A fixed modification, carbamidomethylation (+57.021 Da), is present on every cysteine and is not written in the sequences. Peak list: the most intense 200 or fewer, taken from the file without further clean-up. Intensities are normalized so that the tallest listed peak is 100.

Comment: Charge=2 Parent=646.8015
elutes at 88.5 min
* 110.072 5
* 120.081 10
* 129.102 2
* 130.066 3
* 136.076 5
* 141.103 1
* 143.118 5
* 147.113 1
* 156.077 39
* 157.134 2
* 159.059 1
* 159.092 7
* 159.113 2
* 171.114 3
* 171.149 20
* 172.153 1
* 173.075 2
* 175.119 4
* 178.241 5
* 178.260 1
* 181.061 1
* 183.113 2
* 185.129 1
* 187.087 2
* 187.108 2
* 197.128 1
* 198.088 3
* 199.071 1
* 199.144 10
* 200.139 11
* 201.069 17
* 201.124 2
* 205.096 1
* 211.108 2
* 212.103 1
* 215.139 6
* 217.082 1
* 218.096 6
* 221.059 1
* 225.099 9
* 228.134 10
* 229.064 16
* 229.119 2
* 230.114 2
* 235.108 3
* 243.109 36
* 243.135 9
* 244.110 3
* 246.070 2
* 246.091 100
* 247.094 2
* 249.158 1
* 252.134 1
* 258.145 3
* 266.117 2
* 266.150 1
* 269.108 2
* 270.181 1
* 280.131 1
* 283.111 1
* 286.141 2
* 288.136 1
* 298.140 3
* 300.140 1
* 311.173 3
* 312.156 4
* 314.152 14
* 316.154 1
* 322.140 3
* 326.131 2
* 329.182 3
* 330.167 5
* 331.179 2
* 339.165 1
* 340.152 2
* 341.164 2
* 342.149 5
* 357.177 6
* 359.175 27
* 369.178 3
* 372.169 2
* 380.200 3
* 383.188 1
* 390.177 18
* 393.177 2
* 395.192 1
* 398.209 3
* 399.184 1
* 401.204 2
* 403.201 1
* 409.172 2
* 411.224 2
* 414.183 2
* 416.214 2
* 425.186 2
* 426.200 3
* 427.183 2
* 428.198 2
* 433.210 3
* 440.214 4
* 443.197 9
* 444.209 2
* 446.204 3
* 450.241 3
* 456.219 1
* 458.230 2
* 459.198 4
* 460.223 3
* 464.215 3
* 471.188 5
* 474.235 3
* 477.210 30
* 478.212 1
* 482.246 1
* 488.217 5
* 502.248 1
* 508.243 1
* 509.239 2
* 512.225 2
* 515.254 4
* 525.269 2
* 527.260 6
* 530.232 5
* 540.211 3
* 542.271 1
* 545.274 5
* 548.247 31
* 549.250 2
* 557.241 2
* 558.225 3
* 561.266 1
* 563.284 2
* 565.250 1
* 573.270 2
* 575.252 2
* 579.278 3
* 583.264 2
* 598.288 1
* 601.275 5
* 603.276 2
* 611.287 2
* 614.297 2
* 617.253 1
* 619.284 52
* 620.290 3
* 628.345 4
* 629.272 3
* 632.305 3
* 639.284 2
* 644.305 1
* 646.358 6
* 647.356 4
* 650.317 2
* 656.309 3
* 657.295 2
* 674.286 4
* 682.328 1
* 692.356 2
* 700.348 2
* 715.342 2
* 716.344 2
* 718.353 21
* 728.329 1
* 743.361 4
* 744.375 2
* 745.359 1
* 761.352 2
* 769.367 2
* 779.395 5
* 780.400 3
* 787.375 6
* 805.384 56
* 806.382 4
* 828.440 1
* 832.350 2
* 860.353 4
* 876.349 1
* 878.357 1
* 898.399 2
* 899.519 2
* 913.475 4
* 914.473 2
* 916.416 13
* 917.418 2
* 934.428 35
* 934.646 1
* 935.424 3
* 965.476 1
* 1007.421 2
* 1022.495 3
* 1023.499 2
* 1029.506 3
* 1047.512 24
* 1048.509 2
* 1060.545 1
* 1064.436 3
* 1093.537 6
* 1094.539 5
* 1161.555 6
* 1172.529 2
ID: MNLESVAASFSH [confident]
Modified residues: none | Theoretical neutral mass: 1291.5867 Da | Share of listed intensity explained: 67% | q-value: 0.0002 | Measured neutral mass: 1291.588 Da
Assignments: 110.072 (immonium H) | 120.081 (immonium F) | 143.118 (int. VA-CO) | 156.077 (y1+) | 159.113 (int. SV-CO) | 171.114 (int. VA) | 187.108 (int. SV) | 199.071 (int. ES-H2O) | 200.139 (int. NL-CO) | 212.103 (int. AAS-H2O) | 215.139 (int. LE-CO) | 217.082 (int. ES) | 218.096 (a2+) | 225.099 (y2-H2O+) | 228.134 (int. NL) | 229.064 (b2-NH3+) | 230.114 (int. AAS) | 235.108 (int. SF) | 243.109 (y2+) | 243.135 (int. LE) | 244.110 (y2+ 13C) | 246.091 (b2+) | 247.094 (b2+ 13C) | 258.145 (int. SVA) | 312.156 (int. LES-H2O) | 322.140 (int. SFS) | 329.182 (int. SVAA) | 330.167 (int. LES) | 331.179 (a3+) | 339.165 (int. NLE-H2O) | 341.164 (b3-H2O+) | 342.149 (b3-NH3+) | 357.177 (int. NLE) | 359.175 (b3+) | 372.169 (y3-H2O+) | 390.177 (y3+) | 393.177 (int. ASFS) | 444.209 (int. NLES) | 459.198 (y4-H2O+) | 460.223 (a4+) | 471.188 (b4-NH3+) | 477.210 (y4+) | 478.212 (y4+ 13C) | 488.217 (b4+) | 515.254 (y10-H2O++) | 530.232 (y5-H2O+) | 548.247 (y5+) | 549.250 (y5+ 13C) | 557.241 (b5-H2O+) | 558.225 (b5-NH3+) | 575.252 (b5+) | 601.275 (y6-H2O+) | 619.284 (y6+) | 620.290 (y6+ 13C) | 656.309 (b6-H2O+) | 657.295 (b6-NH3+) | 700.348 (y7-H2O+) | 718.353 (y7+) | 728.329 (b7-NH3+) | 745.359 (b7+) | 787.375 (y8-H2O+) | 805.384 (y8+) | 806.382 (y8+ 13C) | 916.416 (y9-H2O+) | 917.418 (y9-H2O+ 13C) | 934.428 (y9+) | 935.424 (y9+ 13C) | 1029.506 (y10-H2O+) | 1047.512 (y10+) | 1048.509 (y10+ 13C) | 1161.555 (y11+)

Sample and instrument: The sample was taken from Moorella thermoacetica ATCC 39073. The sample: strain: ATCC 39073. The proteins underwent trypsin digestion. Run on Orbitrap Fusion Lumos, fragmented with HCD.